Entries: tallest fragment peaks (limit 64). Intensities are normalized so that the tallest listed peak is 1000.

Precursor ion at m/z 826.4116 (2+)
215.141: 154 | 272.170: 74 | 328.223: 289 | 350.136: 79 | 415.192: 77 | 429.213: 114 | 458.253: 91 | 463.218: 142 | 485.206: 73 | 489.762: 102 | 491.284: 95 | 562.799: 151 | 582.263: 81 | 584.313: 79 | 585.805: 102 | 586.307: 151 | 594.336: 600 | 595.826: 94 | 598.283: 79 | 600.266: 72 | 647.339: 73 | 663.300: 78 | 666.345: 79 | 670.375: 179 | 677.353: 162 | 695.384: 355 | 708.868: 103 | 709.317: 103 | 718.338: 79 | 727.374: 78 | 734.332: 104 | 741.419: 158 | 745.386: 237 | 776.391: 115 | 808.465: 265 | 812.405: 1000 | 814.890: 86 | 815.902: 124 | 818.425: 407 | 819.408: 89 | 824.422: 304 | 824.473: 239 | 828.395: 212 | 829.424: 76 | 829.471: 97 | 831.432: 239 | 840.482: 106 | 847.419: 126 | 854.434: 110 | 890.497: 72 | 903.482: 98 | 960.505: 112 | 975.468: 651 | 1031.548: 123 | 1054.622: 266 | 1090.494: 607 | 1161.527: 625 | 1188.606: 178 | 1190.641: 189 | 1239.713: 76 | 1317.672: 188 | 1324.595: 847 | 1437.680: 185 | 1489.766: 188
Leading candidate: TIIYADYPEQWPR
How sure: 0.99
PTMs: none
Neutral mass: 1650.809 Da
Matched peaks:
272.170,y2
458.253,y3
586.307,y4
812.405,y6
975.468,y7
1090.494,y8
1161.527,y9
1324.595,y10
1437.680,y11
215.141,b2
328.223,b3
491.284,b4
677.353,b6
350.136,int(YAD)
463.218,int(IYAD)

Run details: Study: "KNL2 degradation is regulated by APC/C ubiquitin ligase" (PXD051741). The sample was taken from Arabidopsis thaliana. Recorded for this sample: extract: IgG bead affinity purification, in-gel tryptic digest. The proteins were cleaved with trypsin. For these measurements the instrument was maXis.